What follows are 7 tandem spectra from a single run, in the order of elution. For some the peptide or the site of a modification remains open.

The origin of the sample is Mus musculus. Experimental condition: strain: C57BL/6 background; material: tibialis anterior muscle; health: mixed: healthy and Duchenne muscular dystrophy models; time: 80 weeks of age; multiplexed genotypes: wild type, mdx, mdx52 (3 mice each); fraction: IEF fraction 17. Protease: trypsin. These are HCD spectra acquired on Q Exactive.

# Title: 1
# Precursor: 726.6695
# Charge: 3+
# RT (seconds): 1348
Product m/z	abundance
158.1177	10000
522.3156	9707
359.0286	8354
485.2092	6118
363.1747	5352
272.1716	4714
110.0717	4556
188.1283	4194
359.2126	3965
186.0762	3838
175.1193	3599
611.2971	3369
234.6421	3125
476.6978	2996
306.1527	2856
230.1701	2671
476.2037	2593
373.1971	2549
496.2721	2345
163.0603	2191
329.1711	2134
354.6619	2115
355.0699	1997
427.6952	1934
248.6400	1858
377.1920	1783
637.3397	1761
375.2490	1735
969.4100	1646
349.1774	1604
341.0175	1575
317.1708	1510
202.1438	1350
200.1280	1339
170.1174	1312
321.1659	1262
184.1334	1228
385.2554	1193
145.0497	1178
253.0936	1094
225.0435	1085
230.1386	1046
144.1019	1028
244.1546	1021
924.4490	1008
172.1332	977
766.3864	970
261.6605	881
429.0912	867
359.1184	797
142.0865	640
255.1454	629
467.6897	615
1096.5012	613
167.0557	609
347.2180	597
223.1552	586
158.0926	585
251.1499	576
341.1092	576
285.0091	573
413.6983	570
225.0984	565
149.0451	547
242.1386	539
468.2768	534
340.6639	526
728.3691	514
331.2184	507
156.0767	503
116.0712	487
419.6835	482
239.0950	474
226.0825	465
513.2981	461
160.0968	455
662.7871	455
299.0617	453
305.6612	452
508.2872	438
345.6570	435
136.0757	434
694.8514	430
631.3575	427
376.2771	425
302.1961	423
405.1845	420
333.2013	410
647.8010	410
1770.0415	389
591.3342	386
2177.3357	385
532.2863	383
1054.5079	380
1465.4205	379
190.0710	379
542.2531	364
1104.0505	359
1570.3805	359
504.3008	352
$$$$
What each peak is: y1 +R (175.1193), y2 +P (272.1716), y3 +L (385.2554), y4 +H (522.3156), y4^2+ (261.6605), y5 +N(+0.98) (637.3397), y6 +E (766.3864), y8 +SA (924.4490), y10 +GD (1096.5012), b1 +(+229.16)-E (359.2126), b2 +H (496.2721), b2^2+ (248.6400), b3 +D (611.2971), b3^2+ (306.1527), b4^2+ +N (363.1747), b5^2+ +E (427.6952), b6 +D (969.4100), b6^2+ (485.2092), y1-NH3 (158.0926), y2-NH3 (255.1454), y4-H2O (504.3008), b4-NH3^2+ (354.6619), b6-H2O^2+ (476.2037), b6-NH3^2+ (476.6978), a1 (331.2184), a2 (468.2768), internal HL-CO (223.1552), internal HD-CO (225.0984), internal HL (251.1499), internal HD (253.0936), internal DNE-H2O (341.1092), internal DNE (359.1184), immonium H (110.0717), whole tag (230.1701)
Matches:
1. (+229.16)-EHDNEDLGDSAEN(+0.98)HLPR - 99%
Backbone bonds with an ion: 14 of 16
Measured neutral mass: 2176.987 Da

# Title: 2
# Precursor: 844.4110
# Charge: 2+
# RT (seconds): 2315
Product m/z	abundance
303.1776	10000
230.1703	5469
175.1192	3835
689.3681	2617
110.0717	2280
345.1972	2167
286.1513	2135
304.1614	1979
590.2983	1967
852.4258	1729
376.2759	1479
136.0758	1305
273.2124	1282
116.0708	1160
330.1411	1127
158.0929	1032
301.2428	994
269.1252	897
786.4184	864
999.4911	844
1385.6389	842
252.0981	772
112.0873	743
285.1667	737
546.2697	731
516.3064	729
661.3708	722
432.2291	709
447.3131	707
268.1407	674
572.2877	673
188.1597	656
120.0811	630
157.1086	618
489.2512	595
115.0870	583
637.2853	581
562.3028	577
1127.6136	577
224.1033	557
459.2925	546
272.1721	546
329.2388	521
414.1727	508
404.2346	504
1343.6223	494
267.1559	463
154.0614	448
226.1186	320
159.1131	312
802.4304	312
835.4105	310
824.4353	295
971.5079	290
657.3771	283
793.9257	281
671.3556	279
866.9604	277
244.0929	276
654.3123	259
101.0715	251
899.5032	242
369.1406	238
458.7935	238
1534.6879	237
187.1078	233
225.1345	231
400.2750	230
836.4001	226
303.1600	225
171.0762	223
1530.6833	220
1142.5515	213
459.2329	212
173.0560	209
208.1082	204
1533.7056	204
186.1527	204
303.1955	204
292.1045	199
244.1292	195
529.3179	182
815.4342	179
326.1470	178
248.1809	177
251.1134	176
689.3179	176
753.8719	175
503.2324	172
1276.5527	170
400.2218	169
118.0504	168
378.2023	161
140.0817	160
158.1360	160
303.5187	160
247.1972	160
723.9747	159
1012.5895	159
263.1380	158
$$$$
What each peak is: y1 +R (175.1192), y2 +Q (303.1776), y5 +AGD (546.2697), y6 +E(+14.02) (689.3179), y7 +F (836.4001), y12 (1343.6223), b1 +(+229.16)-D (345.1972), b2 +S (432.2291), b3 +G (489.2512), b4 +T (590.2983), b5 +V (689.3681), b6 +Y (852.4258), b7 +F (999.4911), b8 +E(+14.02) (1142.5515), b11 +AGD (1385.6389), y1-H2O (157.1086), y1-NH3 (158.0929), y2-H2O (285.1667), y2-NH3 (286.1513), b4-H2O (572.2877), b5-H2O (671.3556), a2 (404.2346), a4 (562.3028), a5 (661.3708), a6 (824.4353), a7 (971.5079), prec-H2O^2+ (835.4105), internal GD (173.0560), internal DQ (244.0929), internal VY (263.1380), immonium Q (101.0715), immonium R-NH3 (112.0873), immonium F (120.0811), immonium Y (136.0758), whole tag (230.1703)
Matches:
1. (+229.16)-DSGTVYFE(+14.02)AGDQR - 90%
Backbone bonds with an ion: 10 of 12
Measured neutral mass: 1686.807 Da

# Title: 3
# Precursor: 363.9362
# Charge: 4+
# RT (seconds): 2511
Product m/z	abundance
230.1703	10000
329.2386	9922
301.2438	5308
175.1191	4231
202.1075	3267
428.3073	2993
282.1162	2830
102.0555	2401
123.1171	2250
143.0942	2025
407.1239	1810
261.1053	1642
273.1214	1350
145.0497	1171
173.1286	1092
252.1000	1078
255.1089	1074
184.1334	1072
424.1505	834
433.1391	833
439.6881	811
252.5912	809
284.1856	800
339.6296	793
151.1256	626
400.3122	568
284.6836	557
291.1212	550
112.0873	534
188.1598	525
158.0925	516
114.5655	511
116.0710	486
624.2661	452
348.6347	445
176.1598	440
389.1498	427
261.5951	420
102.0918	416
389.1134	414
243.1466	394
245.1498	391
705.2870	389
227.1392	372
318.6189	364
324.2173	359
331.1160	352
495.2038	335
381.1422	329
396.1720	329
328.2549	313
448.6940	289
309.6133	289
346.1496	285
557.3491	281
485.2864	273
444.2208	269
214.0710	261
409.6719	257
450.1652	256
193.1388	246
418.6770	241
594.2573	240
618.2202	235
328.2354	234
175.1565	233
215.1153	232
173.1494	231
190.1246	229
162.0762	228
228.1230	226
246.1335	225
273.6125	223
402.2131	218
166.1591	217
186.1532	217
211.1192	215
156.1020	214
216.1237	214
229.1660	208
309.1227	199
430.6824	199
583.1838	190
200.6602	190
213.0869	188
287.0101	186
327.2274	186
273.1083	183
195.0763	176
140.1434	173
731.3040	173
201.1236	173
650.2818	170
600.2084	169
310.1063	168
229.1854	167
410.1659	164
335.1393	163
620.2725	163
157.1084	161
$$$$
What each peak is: y1 +R (175.1191), y5^2+ (291.1212), y6^2+ +D (348.6347), y8^2+ +SL (448.6940), b1 +(+229.16)-V (329.2386), b2 +V (428.3073), b3 +E (557.3491), y1-H2O (157.1084), y1-NH3 (158.0925), y5-H2O^2+ (282.1162), y6-H2O^2+ (339.6296), y7-H2O^2+ (396.1720), y8-H2O^2+ (439.6881), a1 (301.2438), a2 (400.3122), internal VGPD(+37.95) (407.1239), immonium E (102.0555), immonium R-NH3 (112.0873), whole tag (230.1703)
Matches:
1. (+229.16)-VVESLDVGPDR + a calcium ion in place of two protons (+37.947 Da) (site open) - 90%
Measured neutral mass: 1451.716 Da

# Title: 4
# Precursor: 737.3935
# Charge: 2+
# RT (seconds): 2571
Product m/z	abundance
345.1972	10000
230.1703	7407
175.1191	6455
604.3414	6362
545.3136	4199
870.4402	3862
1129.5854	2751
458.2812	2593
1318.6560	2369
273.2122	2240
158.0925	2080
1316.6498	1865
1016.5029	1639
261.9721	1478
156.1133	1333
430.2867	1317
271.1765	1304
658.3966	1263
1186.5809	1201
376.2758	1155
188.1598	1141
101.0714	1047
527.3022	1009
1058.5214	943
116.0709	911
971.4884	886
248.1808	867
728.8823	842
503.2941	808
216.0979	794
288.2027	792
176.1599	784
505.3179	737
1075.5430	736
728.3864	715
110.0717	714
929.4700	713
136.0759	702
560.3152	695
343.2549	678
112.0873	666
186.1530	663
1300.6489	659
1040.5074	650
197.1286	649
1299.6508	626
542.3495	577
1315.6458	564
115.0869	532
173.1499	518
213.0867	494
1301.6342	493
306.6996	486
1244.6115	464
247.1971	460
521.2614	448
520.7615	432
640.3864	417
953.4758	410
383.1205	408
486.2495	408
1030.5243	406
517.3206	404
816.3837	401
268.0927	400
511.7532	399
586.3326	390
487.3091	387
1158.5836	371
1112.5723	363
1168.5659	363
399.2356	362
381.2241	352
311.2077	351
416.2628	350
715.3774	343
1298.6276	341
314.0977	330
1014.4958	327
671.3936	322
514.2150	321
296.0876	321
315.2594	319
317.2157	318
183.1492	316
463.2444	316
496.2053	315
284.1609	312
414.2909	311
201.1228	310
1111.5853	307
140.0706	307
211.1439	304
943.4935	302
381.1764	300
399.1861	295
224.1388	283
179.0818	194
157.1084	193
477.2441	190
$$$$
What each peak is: y1 +R (175.1191), y2 +I (288.2027), y3 +Q (416.2628), y4 +S (503.2941), y5 +T (604.3414), y7 +D(-18.01)D (816.3837), y8 +I (929.4700), y9 +S (1016.5029), y10 +L (1129.5854), b1 +(+229.16)-D (345.1972), b2 +L (458.2812), b3 +S (545.3136), b4 +I (658.3966), b6 +D(-18.01)D (870.4402), b7 +T (971.4884), b8 +S (1058.5214), b9 +Q (1186.5809), y1-H2O (157.1084), y1-NH3 (158.0925), y2-NH3 (271.1765), y3-NH3 (399.2356), y5-H2O (586.3326), b3-H2O (527.3022), b4-H2O (640.3864), b7-H2O (953.4758), b8-H2O (1040.5074), b9-H2O (1168.5659), a2 (430.2867), a3 (517.3206), a7 (943.4935), a8 (1030.5243), a9 (1158.5836), prec-H2O^2+ (728.3864), prec-NH3^2+ (728.8823), internal LS (201.1228), internal SQ (216.0979), internal D(-18.01)DT-H2O (296.0876), internal D(-18.01)DT (314.0977), immonium Q (101.0714), immonium R-NH3 (112.0873), whole tag (230.1703)
Matches:
1. (+229.16)-DLSID(-18.01)DTSQIR - 45%
2. (+229.16)-DLSIDD(-18.01)TSQIR - 45%
Measured neutral mass: 1472.772 Da

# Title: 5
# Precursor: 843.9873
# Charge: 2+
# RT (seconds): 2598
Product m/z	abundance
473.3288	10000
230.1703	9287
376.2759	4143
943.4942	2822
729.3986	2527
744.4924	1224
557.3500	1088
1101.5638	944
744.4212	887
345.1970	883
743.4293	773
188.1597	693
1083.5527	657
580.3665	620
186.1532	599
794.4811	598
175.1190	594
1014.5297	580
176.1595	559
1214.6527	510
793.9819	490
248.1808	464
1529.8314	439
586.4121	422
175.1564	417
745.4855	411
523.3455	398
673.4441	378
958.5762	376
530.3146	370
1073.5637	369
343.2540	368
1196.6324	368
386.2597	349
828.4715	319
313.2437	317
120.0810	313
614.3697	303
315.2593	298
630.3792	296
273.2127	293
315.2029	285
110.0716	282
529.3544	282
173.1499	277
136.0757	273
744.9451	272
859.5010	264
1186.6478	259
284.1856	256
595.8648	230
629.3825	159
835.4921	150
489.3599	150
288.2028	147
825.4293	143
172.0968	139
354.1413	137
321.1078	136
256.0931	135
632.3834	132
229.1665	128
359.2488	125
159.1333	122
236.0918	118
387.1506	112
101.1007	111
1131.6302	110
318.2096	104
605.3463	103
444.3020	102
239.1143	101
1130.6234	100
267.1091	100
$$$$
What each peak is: y1 +K(+229.16) (376.2759), y2 +P (473.3288), y3 +L (586.4121), y4 +S (673.4441), y6 +DA (859.5010), y7 +V (958.5762), y9 +GD (1130.6234), b2 +(+229.16)-VK(+100.02) (557.3500), b3 +G (614.3697), b4 +D (729.3986), b5 +V (828.4715), b6 +D (943.4942), b7 +A (1014.5297), b8 +S (1101.5638), b9 +L (1214.6527), y1-NH3 (359.2488), b8-H2O (1083.5527), b9-H2O (1196.6324), a2 (529.3544), a8 (1073.5637), a9 (1186.6478), internal GDVD (387.1506), whole tag (230.1703), y9 isotope (1131.6302)
Matches:
1. (+229.16)-VK(+100.02)GDVDASLPK(+229.16) - 90%
Backbone bonds with an ion: 9 of 10
Measured neutral mass: 1685.960 Da

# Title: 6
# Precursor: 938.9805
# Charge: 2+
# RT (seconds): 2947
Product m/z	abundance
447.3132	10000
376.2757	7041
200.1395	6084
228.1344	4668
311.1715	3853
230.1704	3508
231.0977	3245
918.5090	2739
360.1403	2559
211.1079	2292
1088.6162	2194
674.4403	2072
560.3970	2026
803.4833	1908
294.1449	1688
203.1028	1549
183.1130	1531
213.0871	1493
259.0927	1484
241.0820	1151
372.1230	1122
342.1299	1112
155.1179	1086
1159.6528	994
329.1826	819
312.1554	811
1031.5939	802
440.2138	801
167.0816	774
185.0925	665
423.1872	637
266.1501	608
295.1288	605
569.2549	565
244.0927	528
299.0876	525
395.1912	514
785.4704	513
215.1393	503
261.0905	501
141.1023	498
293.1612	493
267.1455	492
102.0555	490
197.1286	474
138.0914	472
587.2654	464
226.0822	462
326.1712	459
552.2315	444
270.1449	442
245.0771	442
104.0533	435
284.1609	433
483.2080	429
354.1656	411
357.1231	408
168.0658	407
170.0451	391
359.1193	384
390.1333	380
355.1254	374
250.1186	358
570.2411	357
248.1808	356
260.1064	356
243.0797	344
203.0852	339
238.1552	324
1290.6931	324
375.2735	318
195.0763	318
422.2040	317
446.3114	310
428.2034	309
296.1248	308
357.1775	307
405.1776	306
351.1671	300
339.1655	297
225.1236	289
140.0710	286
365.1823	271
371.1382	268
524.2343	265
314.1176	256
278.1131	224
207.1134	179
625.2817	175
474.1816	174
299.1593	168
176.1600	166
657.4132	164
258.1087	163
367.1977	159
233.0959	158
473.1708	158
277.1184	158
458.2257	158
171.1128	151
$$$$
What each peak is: y1 +K(+229.16) (376.2757), y2 +A (447.3132), y3 +I (560.3970), y4 +N (674.4403), y5 +E (803.4833), y6 +D (918.5090), y7 +L (1031.5939), y8 +G (1088.6162), y9 +A (1159.6528), y10 +M (1290.6931), b2 +NL (228.1344), b3 +T (329.1826), b4 +E (458.2257), b5 +E (587.2654), y4-NH3 (657.4132), y5-H2O (785.4704), b2-NH3 (211.1079), b3-H2O (311.1715), b3-NH3 (312.1554), b4-H2O (440.2138), b5-H2O (569.2549), b5-NH3 (570.2411), a2 (200.1395), internal GL (171.1128), internal LT-H2O (197.1286), internal MA (203.0852), internal TE-CO (203.1028), internal TE-H2O (213.0871), internal LT (215.1393), internal EN-H2O (226.0822), internal TE (231.0977), internal EM-CO (233.0959), internal EE-H2O (241.0820), internal EM-H2O (243.0797), internal EN (244.0927), internal DE (245.0771), internal EE (259.0927), internal MAG (260.1064), internal EM (261.0905), internal ENI-H2O (339.1655), internal TEE-H2O (342.1299), internal ENI (357.1775), internal DEN (359.1193), internal TEE (360.1403), internal EEM-H2O (372.1230), internal EEM (390.1333), immonium E (102.0555), immonium M (104.0533), whole tag (230.1704)
Matches:
1. NLTEEMAGLDENIAK(+229.16) - 99%
Backbone bonds with an ion: 13 of 14
Measured neutral mass: 1875.946 Da

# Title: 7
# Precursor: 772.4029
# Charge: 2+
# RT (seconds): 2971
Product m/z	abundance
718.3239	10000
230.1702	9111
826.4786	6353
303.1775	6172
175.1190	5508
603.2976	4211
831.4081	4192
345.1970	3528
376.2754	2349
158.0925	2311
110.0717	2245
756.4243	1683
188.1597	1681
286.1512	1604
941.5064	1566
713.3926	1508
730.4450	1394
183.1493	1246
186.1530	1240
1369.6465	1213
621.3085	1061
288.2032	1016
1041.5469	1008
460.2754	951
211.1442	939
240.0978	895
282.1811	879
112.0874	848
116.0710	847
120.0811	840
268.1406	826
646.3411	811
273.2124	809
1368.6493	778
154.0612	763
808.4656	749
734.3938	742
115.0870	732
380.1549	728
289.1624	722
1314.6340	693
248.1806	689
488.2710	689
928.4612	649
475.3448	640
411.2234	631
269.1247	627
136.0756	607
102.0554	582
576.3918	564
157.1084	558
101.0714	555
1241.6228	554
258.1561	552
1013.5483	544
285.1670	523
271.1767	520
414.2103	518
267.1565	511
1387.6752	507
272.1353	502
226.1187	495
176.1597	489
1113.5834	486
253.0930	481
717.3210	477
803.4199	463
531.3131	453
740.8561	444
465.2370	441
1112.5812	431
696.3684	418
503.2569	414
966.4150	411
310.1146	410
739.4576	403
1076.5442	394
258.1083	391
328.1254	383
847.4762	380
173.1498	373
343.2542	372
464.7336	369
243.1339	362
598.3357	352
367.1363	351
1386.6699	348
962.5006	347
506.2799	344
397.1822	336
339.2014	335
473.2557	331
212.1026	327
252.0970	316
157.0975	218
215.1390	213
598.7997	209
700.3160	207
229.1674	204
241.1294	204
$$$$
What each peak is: y1 +R (175.1190), y2 +Q (303.1775), y4 +AE (503.2569), y6 +PL (713.3926), y7 +L (826.4786), y8 +D (941.5064), b2 +(+229.16)-EF (506.2799), b3 +D(-18.01) (603.2976), b4 +D (718.3239), b5 +L (831.4081), b6 +P (928.4612), b7 +L (1041.5469), b8 +A (1112.5812), b9 +E (1241.6228), y1-H2O (157.1084), y1-NH3 (158.0925), y2-H2O (285.1670), y2-NH3 (286.1512), y3-H2O (414.2103), y5-H2O (598.3357), y6-NH3 (696.3684), y7-H2O (808.4656), b2-H2O (488.2710), b4-H2O (700.3160), a7 (1013.5483), internal LP-CO (183.1493), internal LP (211.1442), internal EQ-H2O (240.0978), internal EQ (258.1083), internal PLA (282.1811), internal PLAE (411.2234), immonium Q (101.0714), immonium E (102.0554), immonium R-NH3 (112.0874), immonium F (120.0811), whole tag (230.1702), b8 isotope (1113.5834)
Matches:
1. (+229.16)-EFD(-18.01)DLPLAEQR - 80%
2. (+229.16)-E(-18.01)FDDLPLAEQR - 10%
Measured neutral mass: 1542.791 Da